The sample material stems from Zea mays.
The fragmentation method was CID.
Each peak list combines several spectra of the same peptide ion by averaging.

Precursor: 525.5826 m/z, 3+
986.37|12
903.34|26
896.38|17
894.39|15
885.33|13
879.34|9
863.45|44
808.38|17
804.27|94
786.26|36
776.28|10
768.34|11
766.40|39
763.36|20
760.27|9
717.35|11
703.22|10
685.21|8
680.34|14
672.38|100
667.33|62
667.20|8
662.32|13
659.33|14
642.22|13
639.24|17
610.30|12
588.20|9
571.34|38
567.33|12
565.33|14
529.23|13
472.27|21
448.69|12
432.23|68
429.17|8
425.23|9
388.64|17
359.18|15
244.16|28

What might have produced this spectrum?
YGDHDDTVTVIDPK
Probability correct: 0.99

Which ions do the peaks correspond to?
- 672.38: y6
- 804.27: b7
- 571.34: y5
- 786.26: b7-H2O
- 244.16: y2
- 903.34: b8
- 472.27: y4
- 359.18: y3
- 885.33: b8-H2O
- 986.37: b9-H2O
- 703.22: b6
- 776.28: a7
- 425.23: int(VIDP)
- 588.20: b5
- 685.21: b6-H2O

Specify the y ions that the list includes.
y2, y3, y4, y5 and y6.

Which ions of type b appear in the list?
b5, b6, b7 and b8.

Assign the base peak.
m/z 672.38 is y6: the last 6 residues (TVIDPK), charge 1+.

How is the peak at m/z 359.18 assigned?
The peak at m/z 359.18 is the ion y3, which here means the last 3 residues (DPK), charge 1+.